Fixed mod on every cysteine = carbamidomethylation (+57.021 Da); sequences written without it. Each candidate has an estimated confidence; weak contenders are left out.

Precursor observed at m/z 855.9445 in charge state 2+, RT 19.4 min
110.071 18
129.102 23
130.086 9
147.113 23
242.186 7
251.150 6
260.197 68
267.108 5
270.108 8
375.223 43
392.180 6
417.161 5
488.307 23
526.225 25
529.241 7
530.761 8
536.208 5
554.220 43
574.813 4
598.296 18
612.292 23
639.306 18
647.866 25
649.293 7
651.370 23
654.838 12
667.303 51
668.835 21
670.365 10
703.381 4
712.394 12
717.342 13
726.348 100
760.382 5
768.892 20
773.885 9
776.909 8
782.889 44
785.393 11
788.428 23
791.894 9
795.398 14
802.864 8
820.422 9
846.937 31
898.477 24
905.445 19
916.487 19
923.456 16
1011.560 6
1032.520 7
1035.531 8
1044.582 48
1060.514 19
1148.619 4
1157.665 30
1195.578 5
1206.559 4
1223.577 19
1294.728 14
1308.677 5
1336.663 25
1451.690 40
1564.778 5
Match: ASEEHLKQHYIDLK (confident, 99%)
Modified residues: none | Elemental formula: C76H119N21O24 | Monoisotopic mass: 1709.8737 Da | Mass error: +0.4 ppm | Intensity explained: 89% | Bond coverage: 12 of 13 | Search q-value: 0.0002 | Measured neutral mass: 1709.874 Da | Residues whose order the peaks leave open: none
Assigned peaks: 110.071 imm. H, 129.102 y1-H2O+, 130.086 y1-NH3+, 147.113 y1+, 242.186 y2-H2O+, 251.150 internal-HL, 260.197 y2+, 267.108 internal-EH, 270.108 b3-H2O+, 375.223 y3+, 392.180 internal-YID, 417.161 b4+, 488.307 y4+, 526.225 a5+, 529.241 internal-HYID, 530.761 b9++, 536.208 b5-H2O+, 554.220 b5+, 612.292 b10++, 639.306 a6+, 647.866 y10++, 649.293 b6-H2O+, 651.370 y5+, 667.303 b6+, 668.835 b11++, 703.381 y11-H2O++, 717.342 b12-H2O++, 726.348 b12++, 773.885 b13-H2O++, 776.909 y12++, 782.889 b13++, 788.428 y6+, 795.398 b7+, 820.422 y13++, 846.937 precursor-H2O++, 898.477 y7-H2O+, 905.445 b8-H2O+, 916.487 y7+, 923.456 b8+, 1032.520 a9+, 1044.582 y8+, 1060.514 b9+, 1157.665 y9+, 1195.578 a10+, 1206.559 b10-NH3+, 1223.577 b10+, 1294.728 y10+, 1336.663 b11+, 1451.690 b12+, 1564.778 b13+

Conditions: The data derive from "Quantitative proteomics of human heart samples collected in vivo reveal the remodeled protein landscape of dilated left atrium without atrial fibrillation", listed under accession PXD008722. The origin of the sample is Homo sapiens. Sample details: material: right atrium biopsy; clinical group: mitral valve regurgitation; fraction: 7. The protease used was trypsin. Peptides were fragmented with HCD and the spectra were recorded on Q Exactive.